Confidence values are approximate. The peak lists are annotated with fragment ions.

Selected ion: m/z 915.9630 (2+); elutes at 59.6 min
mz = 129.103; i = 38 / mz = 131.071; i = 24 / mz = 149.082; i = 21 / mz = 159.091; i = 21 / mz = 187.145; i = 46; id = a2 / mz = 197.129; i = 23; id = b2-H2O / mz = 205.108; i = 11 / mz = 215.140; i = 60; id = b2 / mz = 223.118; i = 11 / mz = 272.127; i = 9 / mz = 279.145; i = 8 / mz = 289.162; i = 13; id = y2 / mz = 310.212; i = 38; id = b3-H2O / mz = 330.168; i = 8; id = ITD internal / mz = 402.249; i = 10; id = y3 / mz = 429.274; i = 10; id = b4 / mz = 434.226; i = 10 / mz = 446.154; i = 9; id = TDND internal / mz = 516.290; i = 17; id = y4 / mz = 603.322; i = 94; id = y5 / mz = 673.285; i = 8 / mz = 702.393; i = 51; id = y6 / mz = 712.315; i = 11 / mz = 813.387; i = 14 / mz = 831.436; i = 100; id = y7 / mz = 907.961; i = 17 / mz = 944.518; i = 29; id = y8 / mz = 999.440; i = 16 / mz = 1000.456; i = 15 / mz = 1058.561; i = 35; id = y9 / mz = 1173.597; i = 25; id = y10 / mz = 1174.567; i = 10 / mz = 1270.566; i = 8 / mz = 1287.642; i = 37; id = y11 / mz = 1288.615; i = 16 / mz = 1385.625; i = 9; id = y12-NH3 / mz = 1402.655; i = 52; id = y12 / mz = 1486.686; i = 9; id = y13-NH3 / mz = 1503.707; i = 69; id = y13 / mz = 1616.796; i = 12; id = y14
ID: LTITDNDNIEVSNLNR 99%
Chemical formula: C75H127N23O30 | Precursor mass error: -0.3 ppm | Intensity explained: 74% | Bonds covered: 13 of 15 | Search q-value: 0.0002

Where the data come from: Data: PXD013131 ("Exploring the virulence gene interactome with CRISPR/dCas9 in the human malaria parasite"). Origin (species): Plasmodium falciparum 3D7. The enzyme used for digestion was trypsin. Tandem mass spectra were obtained on Q Exactive HF-X by means of HCD fragmentation.